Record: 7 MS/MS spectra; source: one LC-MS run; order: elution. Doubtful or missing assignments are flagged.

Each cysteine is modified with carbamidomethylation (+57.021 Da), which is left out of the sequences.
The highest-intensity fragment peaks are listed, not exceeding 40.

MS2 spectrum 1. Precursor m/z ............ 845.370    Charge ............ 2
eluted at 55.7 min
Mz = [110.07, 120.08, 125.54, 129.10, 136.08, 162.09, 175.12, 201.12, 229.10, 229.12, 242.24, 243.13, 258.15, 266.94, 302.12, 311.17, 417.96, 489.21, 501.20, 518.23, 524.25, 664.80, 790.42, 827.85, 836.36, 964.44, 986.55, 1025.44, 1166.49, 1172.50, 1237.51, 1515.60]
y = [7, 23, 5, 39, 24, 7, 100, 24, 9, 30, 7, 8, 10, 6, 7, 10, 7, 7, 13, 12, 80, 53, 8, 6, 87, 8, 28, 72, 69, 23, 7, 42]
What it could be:
  (+42.01)-FGDRFPAMSDAYDR [65%]
Peak annotations:
120.08  immonium F
136.08  immonium Y
162.09  a1
175.12  y1
229.10  b2-H2O
501.20  b4-NH3
518.23  b4
524.25  y4
664.80  y11^2
836.36  parent-H2O^2
964.44  b8
1025.44  y9
1166.49  b10
1172.50  y10
1237.51  b11
1515.60  b13

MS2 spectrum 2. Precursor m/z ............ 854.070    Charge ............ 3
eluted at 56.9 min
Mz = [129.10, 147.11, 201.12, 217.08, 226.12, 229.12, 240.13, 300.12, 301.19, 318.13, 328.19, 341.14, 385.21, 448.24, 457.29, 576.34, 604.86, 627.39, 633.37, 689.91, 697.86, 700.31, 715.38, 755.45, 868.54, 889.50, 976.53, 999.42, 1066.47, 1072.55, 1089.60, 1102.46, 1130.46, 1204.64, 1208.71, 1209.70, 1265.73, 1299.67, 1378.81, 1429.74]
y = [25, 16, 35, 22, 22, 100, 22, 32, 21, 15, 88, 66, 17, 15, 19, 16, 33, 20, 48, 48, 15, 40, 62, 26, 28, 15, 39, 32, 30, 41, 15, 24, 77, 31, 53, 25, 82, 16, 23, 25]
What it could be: no reliable match

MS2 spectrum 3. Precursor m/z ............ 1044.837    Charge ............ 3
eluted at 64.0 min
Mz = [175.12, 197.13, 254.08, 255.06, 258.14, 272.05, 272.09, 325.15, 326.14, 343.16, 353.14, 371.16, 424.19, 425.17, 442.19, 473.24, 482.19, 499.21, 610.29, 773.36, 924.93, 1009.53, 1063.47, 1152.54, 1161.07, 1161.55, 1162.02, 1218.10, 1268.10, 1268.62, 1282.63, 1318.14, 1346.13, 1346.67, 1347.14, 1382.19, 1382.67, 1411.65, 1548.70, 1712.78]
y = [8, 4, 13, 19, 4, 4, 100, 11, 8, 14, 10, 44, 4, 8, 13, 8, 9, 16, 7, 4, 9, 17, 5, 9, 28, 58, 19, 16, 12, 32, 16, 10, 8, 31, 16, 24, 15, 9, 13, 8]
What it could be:
  (+42.01)-DNVAGVTLPVFEHYHEGTDSYELTGLAR [35%]
Peak annotations:
175.12  y1
197.13  PV internal
254.08  b2-H2O
255.06  b2-NH3
258.14  GVT internal
272.09  b2
343.16  a3
353.14  b3-H2O
371.16  b3
424.19  b4-H2O
425.17  b4-NH3
442.19  b4
473.24  PVFE internal
482.19  b5-NH3
499.21  b5
773.36  PVFEHY internal
924.93  y16^2
1009.53  y9
1152.54  y20-NH3^2
1161.07  y20^2
1268.10  y22^2
1282.63  y12
1346.13  y24^2
1411.65  y13
1548.70  y14

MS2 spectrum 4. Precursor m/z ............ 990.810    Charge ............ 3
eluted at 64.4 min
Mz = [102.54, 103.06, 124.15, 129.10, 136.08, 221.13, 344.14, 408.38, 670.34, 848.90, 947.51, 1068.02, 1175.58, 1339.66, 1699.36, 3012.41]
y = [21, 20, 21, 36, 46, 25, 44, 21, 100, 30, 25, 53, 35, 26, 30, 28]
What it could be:
  LDDYLNTPLLDEIDPDSAEEPPVSRR isolated at M+1 [55%]
Peak annotations:
136.08  immonium Y
344.14  b3
670.34  y12^2
848.90  y15^2
1068.02  y19^2
1175.58  y21^2
1339.66  y12

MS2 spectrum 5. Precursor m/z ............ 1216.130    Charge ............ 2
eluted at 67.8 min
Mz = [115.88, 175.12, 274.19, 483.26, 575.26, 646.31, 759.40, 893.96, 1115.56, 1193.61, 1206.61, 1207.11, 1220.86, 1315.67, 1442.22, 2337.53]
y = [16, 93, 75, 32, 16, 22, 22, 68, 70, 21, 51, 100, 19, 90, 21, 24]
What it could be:
  VSNTLESRLDLIAQQMMPEVR isolated at M+1 [60%]
Peak annotations:
175.12  y1
274.19  y2
483.26  y4-NH3
893.96  y15^2
1115.56  b10
1206.61  parent-H2O^2
1207.11  parent-NH3^2
1315.67  y11

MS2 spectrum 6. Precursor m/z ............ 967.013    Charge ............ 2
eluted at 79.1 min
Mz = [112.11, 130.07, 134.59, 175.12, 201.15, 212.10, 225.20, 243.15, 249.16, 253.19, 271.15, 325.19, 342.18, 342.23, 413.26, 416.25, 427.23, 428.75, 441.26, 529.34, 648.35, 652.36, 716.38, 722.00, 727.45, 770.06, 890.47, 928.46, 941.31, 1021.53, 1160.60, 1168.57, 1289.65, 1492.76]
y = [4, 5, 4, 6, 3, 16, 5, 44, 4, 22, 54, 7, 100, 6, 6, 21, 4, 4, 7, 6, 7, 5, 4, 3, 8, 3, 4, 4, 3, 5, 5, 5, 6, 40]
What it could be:
  (+26.02)-LMAVPNLFMLETVDSVK [90%]
Modified residues: an acetaldehyde adduct on the N-terminus
Calculated monoisotopic mass: 1932.0100 Da
Peak annotations:
112.11  a1
212.10  PN internal
243.15  a2
271.15  b2
325.19  PNL internal
342.18  b3
413.26  a4
441.26  b4
648.35  y6
652.36  b6
716.38  PNLFML internal
890.47  y8
1021.53  y9
1168.57  y10
1492.76  y13

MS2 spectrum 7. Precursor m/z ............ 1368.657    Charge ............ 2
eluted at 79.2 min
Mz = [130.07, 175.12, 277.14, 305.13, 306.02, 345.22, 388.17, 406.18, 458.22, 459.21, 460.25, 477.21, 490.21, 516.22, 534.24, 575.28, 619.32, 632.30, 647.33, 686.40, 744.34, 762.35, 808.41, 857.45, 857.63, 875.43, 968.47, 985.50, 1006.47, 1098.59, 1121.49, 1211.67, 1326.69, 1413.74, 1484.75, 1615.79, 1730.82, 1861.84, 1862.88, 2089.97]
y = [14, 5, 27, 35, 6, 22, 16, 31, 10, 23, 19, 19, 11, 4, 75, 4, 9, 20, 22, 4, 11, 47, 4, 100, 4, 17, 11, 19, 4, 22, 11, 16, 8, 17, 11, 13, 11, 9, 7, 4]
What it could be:
  (+26.02)-MFTAGIDLMDMASDILQPKGDDVAR [90%]
Modified residues: an acetaldehyde adduct on the N-terminus
Calculated monoisotopic mass: 2735.2969 Da
Peak annotations:
130.07  a1
175.12  y1
277.14  a2
305.13  b2
345.22  y3
388.17  b3-H2O
406.18  b3
459.21  b4-H2O
460.25  y4
477.21  b4
516.22  b5-H2O
534.24  b5
575.28  y5
619.32  a6
632.30  y6
647.33  b6
744.34  b7-H2O
762.35  b7
808.41  y15^2
857.45  y8
875.43  b8
968.47  y9-NH3
985.50  y9
1006.47  b9
1098.59  y10
1121.49  b10
1211.67  y11
1326.69  y12
1413.74  y13
1484.75  y14
1615.79  y15
1730.82  y16
1861.84  b17-H2O
2089.97  y19

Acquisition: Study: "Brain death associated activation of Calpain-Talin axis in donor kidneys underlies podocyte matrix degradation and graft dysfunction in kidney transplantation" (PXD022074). Sample: Homo sapiens. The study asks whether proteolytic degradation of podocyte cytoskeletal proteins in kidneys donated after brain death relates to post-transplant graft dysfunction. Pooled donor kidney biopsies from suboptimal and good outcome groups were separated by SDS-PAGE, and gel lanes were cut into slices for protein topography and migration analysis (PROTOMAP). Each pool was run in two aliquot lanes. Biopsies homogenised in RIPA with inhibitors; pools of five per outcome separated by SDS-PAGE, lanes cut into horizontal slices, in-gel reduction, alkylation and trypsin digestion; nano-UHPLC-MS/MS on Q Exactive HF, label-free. Conditions of this sample: run type: fraction series; material: kidney cortex biopsy, pooled; fraction: gel slice 17. Digestion protease: trypsin. Acquisition instrument: Q Exactive HF.